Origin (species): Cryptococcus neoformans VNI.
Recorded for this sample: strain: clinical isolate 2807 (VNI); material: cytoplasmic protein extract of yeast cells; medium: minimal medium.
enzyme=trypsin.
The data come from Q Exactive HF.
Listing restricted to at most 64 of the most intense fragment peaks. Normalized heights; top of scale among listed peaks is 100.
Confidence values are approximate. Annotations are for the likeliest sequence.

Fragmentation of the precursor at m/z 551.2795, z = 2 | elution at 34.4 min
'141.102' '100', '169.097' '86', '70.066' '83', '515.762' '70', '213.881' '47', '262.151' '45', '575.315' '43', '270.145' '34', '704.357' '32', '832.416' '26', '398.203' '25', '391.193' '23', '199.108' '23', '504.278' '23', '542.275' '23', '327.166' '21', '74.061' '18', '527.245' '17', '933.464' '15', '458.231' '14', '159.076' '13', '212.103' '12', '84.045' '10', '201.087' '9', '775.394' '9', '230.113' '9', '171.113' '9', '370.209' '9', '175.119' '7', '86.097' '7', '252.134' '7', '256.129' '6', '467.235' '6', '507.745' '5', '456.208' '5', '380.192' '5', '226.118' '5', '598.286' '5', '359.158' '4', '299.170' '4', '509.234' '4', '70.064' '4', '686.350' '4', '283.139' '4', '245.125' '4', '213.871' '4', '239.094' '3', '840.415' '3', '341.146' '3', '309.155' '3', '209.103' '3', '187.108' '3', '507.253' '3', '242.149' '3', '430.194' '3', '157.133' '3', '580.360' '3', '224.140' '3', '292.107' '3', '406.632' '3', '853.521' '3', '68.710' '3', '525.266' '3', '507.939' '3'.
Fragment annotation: 70.066: imm. P, 74.061: imm. T, 84.045: imm. E-H2O, 86.097: imm. L/I, 141.102: a2, 159.076: int TG, 169.097: b2, 171.113: int PT-CO, 175.119: y1, 199.108: int PT, 201.087: int AE, 212.103: int TGA-H2O, 230.113: int TGA, 242.149: a3, 245.125: y2-NH3, 252.134: b3-H2O, 256.129: int PTG, 262.151: y2, 270.145: b3, 299.170: a4, 309.155: b4-H2O, 327.166: b4, 359.158: int TGAE, 370.209: a5, 380.192: b5-H2O, 391.193: y3, 398.203: b5, 456.208: int PTGAE, 458.231: y9-H2O 2+, 467.235: y9 2+, 504.278: y4, 507.253: y10-NH3 2+, 509.234: b6-H2O, 515.762: y10 2+, 527.245: b6, 542.275: parent-H2O 2+, 575.315: y5, 598.286: b7, 686.350: y6-H2O, 704.357: y6, 775.394: y7, 832.416: y8, 840.415: b9, 933.464: y9
Best match: APTGAEALESR 0.99
Elemental formula: C45H76N14O18 | Calculated monoisotopic mass: 1100.5462 Da | Mass error: -1.6 ppm | Protein match: asparagine--tRNA ligase (CNAG_02418, J9VPU9) | Observed mass: 1100.544 Da